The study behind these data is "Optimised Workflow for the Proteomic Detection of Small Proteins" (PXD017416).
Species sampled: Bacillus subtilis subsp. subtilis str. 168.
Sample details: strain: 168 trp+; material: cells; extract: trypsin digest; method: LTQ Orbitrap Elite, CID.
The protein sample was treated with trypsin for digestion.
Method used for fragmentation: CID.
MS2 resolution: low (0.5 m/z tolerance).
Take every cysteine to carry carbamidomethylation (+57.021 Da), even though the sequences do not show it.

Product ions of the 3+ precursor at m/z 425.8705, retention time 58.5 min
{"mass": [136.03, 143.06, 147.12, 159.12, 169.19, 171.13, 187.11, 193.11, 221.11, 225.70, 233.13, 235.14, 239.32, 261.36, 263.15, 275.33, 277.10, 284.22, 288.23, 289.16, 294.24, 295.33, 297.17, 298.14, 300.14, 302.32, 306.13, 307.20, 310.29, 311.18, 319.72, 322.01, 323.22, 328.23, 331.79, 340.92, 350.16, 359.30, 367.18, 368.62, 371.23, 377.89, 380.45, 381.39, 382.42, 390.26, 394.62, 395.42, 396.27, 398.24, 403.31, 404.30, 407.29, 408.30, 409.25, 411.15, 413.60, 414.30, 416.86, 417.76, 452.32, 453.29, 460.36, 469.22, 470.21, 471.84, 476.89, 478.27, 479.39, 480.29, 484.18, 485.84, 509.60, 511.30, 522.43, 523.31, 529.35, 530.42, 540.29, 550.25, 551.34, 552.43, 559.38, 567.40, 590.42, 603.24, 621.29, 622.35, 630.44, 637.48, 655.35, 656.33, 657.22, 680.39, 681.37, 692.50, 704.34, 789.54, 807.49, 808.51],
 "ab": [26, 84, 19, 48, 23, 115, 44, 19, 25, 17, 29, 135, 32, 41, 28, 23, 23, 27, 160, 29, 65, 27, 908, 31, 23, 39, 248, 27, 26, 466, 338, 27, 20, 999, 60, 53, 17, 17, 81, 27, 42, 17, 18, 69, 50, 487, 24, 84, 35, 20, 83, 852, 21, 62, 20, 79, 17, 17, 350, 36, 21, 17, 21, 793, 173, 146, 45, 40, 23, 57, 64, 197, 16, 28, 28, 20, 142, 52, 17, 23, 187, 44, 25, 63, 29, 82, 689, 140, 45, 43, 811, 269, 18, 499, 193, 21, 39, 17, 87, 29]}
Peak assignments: 306.13 y2, 469.22 y3, 235.14 y3²⁺, 655.35 y4, 328.23 y4²⁺, 187.11 b2, 621.29 b6, 311.18 b6²⁺, 807.49 b7, 404.30 b7²⁺, 485.84 b8²⁺, 551.34 b9²⁺, 288.23 y2-H2O, 395.42 b7-H2O²⁺, 603.24 b6-H2O or y9²⁺, 136.03 immonium Y, 470.21 y3 13C, 622.35 b6 13C, 656.33 y4 13C, 808.51 b7 13C
Plausible peptides:
  ADHTPVWYMR: secure, 99%
Monoisotopic mass: 1274.5866 Da
Error: +2.4 ppm
Intensity explained: 54%
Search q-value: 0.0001
Source protein: Uroporphyrinogen decarboxylase (hemE, P32395)
Residues: 20-29
Neutral mass: 1274.590 Da
Order not shown by the fragments: A1-D2, H3-V6